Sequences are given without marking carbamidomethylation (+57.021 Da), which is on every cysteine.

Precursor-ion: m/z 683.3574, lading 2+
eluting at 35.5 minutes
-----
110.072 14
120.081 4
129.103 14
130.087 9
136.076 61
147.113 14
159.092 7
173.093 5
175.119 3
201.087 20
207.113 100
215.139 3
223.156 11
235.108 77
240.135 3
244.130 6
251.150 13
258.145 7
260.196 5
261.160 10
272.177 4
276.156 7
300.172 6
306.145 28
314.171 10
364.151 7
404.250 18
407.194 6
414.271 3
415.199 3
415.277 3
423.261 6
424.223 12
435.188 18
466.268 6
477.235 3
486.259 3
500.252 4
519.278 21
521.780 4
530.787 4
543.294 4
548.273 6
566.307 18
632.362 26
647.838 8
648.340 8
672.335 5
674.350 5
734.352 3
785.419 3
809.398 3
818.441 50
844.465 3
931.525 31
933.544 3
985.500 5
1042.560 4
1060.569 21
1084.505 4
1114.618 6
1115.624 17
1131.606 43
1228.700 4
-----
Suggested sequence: AYAELWLDKEK
Certainty: 0.99
Matched intensity: 83%
Cleavages seen: 10 of 10
From protein: Sulfite reductase [NADPH] hemoprotein beta-component (cysI, Q7N8L5)
Protein positions: 187-197
Fragment ions:
ion	m/z
y1-H2O+	129.103
y1-NH3+	130.087
immonium Y	136.076
y1+	147.113
immonium W	159.092
internal-AE-CO	173.093
internal-AE	201.087
a2+	207.113
b2+	235.108
internal-DK	244.130
y2-H2O+	258.145
internal-LW-CO	272.177
y2+	276.156
internal-LW	300.172
b3+	306.145
internal-AEL	314.171
internal-YAE	364.151
y3+	404.250
a4+	407.194
internal-WLD	415.199
b4+	435.188
y7++	466.268
internal-YAEL	477.235
internal-LDKE	486.259
internal-AELW	500.252
y4+	519.278
y8-H2O++	521.780
y8++	530.787
internal-WLDK	543.294
b5+	548.273
y9++	566.307
y5+	632.362
y10++	647.838
y10++ isotope	648.340
prec-H2O++	674.350
b6+	734.352
y6+	818.441
y7+	931.525
y8-H2O+	1042.560
y8+	1060.569
y9+	1131.606

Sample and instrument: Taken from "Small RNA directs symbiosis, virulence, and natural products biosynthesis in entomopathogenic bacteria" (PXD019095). The material is from Photorhabdus laumondii. Digestion was done with trypsin. What were the spectra measured on? Q Exactive.